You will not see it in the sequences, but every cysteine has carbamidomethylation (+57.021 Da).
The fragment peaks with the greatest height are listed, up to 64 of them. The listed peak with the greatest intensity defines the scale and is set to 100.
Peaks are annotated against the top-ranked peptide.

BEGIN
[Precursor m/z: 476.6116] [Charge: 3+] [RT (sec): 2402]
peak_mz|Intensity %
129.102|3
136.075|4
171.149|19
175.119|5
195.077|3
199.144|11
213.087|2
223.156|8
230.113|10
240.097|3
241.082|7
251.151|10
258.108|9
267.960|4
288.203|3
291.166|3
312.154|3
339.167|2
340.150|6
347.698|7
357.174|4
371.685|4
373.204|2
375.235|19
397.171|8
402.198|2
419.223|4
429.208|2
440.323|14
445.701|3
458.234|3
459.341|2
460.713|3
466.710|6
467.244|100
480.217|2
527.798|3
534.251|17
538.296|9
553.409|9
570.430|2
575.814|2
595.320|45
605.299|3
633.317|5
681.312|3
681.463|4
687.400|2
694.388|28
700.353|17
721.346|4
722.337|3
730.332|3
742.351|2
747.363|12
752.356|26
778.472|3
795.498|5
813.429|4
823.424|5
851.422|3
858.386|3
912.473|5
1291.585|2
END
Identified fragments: 291.166 [y3 +GSK] | 419.223 [y4 +Q] | 534.251 [y5 +D] | 633.317 [y6 +V] | 747.363 [y7 +N] | 440.323 [b4] | 553.409 [b5 +L] | 681.463 [b6 +Q] | 795.498 [b7 +N] | 129.102 [y1-H2O] | 402.198 [y4-NH3] | 730.332 [y7-NH3] | 858.386 [y8-NH3] | 429.208 [y8-H2O++] | 778.472 [b7-NH3]
Sequence: KVVILQNVDQGSK (very strong, 99%)
Formula: C62H110N18O20; Cleavages seen: 7 of 12; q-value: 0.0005; Protein: Large ribosomal subunit protein eL27B (rpl2702, O74538); Order not fixed by the main ion series: K1-I4, G11-K13

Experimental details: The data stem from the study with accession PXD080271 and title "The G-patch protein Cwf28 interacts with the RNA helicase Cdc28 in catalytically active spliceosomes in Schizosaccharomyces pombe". Sample: Schizosaccharomyces pombe. Conditions of this sample: strain: h- cwf28-TAP::KanMX4; genotype: Cwf28 C-terminally TAP-tagged; material: tandem affinity purification eluate from cells; treatment: bait: Cwf28-TAP; medium: YE + 5S, 32 °C; extract: tandem affinity purification, tryptic digest. Peptides were generated by digestion with trypsin. The instrument was LTQ Orbitrap Elite, and the fragmentation method was HCD.